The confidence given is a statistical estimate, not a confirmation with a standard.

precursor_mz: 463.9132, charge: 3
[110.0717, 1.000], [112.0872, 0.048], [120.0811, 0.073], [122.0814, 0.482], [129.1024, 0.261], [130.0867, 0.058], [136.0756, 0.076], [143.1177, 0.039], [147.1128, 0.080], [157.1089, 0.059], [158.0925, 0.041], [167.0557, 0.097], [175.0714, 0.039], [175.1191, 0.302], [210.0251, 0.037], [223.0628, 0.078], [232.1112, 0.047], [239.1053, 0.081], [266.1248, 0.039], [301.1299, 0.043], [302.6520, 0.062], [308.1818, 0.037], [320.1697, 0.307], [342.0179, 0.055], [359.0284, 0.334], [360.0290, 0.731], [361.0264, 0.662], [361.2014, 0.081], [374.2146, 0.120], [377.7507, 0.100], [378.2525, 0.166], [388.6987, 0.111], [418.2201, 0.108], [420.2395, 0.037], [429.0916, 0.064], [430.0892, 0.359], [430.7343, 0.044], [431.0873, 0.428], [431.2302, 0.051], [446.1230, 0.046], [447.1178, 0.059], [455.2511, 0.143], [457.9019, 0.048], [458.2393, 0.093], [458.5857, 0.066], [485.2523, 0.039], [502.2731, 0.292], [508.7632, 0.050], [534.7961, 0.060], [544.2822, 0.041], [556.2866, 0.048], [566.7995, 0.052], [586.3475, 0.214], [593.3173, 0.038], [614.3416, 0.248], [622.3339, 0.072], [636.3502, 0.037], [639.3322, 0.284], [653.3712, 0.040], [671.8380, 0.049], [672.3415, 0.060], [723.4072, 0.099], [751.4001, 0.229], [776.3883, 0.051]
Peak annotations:
110.0717: imm. H
112.0872: imm. R-NH3
120.0811: imm. F
157.1089: y1-H2O
158.0925: y1-NH3
175.1191: y1
320.1697: y5++
361.2014: b3
374.2146: y3
388.6987: y6++
418.2201: b4
458.2393: parent-NH3+++
502.2731: y4
508.7632: b9++
544.2822: b10++
586.3475: a6
614.3416: b6
639.3322: y5
723.4072: a7
751.4001: b7
776.3883: y6
Shortlist:
#1 RFGGPVHHQAQR 99%
Modifications: none
Formula: C60H92N24O15
Calculated mass: 1388.7174 Da
Precursor error: +0.3 ppm
Intensity explained: 41%
Backbone bonds with an ion: 8 of 11
Precursor neutral mass: 1388.718 Da
Order taken from the database: R1-G3, P5-V6

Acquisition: The biological material was derived from Homo sapiens. Enzyme: trypsin.